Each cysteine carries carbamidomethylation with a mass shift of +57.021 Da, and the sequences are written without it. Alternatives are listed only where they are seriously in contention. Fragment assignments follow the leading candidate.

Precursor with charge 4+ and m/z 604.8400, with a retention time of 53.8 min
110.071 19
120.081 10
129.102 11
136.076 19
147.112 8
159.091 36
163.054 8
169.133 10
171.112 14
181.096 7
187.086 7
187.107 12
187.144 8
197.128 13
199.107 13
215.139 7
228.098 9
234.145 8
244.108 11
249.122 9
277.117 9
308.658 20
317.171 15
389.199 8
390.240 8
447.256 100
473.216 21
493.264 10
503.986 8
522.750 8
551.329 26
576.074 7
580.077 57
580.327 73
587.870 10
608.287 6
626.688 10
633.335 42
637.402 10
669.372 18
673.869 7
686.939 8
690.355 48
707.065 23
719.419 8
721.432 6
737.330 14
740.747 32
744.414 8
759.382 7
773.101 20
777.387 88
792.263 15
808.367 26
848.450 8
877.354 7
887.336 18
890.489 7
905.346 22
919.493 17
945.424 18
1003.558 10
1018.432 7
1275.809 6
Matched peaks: 147.112 -> y1 +K, 234.145 -> y2 +S, 493.264 -> y5 +GTT, 608.287 -> y6 +D, 737.330 -> y7 +E, 808.367 -> y8 +A, 945.424 -> y9 +H, 473.216 -> y9^2+, 522.750 -> y10^2+ +V, 626.688 -> y18^3+, 1003.558 -> y19^2+ +Q, 669.372 -> y19^3+, 707.065 -> y20^3+ +L, 740.747 -> y21^3+ +T, 773.101 -> y22^3+ +P, 580.077 -> y22^4+, 197.128 -> b2 +VP, 587.870 -> b11^2+, 637.402 -> b12^2+ +V, 686.939 -> b13^2+ +V, 129.102 -> y1-H2O, 159.091 -> y3-H2O^2+, 169.133 -> a2, 110.071 -> imm(H), 580.327 -> y22^4+ iso1
Proposed peptide: VPTLQVLRPGLVVVHAEDGTTSK
Estimated probability: 0.90
Modified residues: none
Share of listed intensity explained: 42%
Protein match: ATP synthase F(1) complex subunit delta, mitochondrial (ATP5F1D, P30049)
Precursor neutral mass: 2415.331 Da

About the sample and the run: Sample origin: Homo sapiens. Fragmentation = HCD.